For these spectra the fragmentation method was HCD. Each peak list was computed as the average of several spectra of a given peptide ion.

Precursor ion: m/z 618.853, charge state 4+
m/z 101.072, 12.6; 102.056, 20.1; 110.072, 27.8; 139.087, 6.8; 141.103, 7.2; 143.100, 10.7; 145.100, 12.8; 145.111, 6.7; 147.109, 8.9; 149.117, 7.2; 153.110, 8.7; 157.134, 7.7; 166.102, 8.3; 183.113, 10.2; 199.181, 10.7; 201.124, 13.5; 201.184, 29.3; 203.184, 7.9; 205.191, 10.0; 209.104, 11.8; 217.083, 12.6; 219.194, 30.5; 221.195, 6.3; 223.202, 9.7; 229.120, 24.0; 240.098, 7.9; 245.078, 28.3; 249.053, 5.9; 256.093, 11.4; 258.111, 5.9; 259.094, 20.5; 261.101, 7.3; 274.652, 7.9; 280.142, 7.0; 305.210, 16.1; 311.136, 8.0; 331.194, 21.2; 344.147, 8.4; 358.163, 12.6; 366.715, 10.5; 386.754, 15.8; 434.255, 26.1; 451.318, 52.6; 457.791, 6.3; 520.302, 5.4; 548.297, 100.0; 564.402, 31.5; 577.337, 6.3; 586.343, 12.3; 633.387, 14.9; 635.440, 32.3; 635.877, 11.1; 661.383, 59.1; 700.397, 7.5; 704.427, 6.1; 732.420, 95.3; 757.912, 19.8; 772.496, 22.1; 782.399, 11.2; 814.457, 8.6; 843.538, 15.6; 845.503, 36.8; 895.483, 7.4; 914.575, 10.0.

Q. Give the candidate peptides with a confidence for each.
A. [iTRAQ8plex]-ENLALLDEVEQAAHALK[iTRAQ8plex]
Estimated probability: 99%

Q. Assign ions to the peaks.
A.
548.297,b2
732.420,b4
661.383,b3
451.318,y1
845.503,b5
635.440,y3
564.402,y2
245.078,int. DE
110.072,immonium H
434.255,b1
229.120,int. LD
772.496,y4
102.056,immonium E
757.912,y11 2+
305.210,cleaved tag
386.754,y4 2+
843.538,y5
633.387,a3
201.124,int. LD-CO
358.163,int. LDE
217.083,int. DE-CO
101.072,immonium Q
586.343,y8 2+
209.104,int. AH
635.877,y9 2+
914.575,y6
814.457,y12 2+
344.147,int. DEV
240.098,int. EQ-H2O
700.397,y10 2+
280.142,int. AAH
577.337,y8-H2O 2+
457.791,y6 2+
704.427,a4
258.111,int. EQ
520.302,a2

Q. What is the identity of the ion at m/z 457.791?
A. The ion y6 2+ gives the peak at m/z 457.791; it corresponds to the last 6 residues (AAHALK), charge 2+.